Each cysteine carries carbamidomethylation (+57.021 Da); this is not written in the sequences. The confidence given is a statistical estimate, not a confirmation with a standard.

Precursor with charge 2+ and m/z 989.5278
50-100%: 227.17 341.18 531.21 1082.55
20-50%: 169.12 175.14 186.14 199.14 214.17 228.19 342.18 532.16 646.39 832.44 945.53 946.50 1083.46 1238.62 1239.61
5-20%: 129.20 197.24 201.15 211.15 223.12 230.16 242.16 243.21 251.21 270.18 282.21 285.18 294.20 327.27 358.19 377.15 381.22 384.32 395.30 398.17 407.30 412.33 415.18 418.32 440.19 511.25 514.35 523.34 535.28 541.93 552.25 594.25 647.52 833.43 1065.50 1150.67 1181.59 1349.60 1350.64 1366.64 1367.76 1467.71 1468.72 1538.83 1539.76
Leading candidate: LLNVATQGVHLWDLQDR, 0.99
Formula: C88H140N26O26 | Theoretical neutral mass: 1977.0432 Da | Error: -1.1 ppm | Cleavages seen: 14 of 16 | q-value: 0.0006 | Source protein: WD repeat-containing protein 26 (WDR26, Q9H7D7) | Species: Homo sapiens | Order taken from the database: Q15-D16
Peaks accounted for: 175.14: y1 | 418.32: y3 | 531.21: y4 | 646.39: y5 | 832.44: y6 | 945.53: y7 | 1082.55: y8 | 541.93: y8++ | 1181.59: y9 | 1238.62: y10 | 1366.64: y11 | 1467.71: y12 | 1538.83: y13 | 227.17: b2 | 341.18: b3 | 440.19: b4 | 511.25: b5 | 514.35: y4-NH3 | 1065.50: y8-NH3 | 199.14: a2 | 412.33: a4 | 532.16: y4 isotope | 833.43: y6 isotope | 946.50: y7 isotope | 1083.46: y8 isotope | 1239.61: y10 isotope | 1367.76: y11 isotope | 1468.72: y12 isotope | 1539.76: y13 isotope

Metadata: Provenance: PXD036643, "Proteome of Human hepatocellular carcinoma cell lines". The sample derives from Homo sapiens. Cleaved with trypsin. Fragment spectra were generated by HCD and measured on Q Exactive HF. Fragment masses are of low resolution, good to about 0.5 m/z.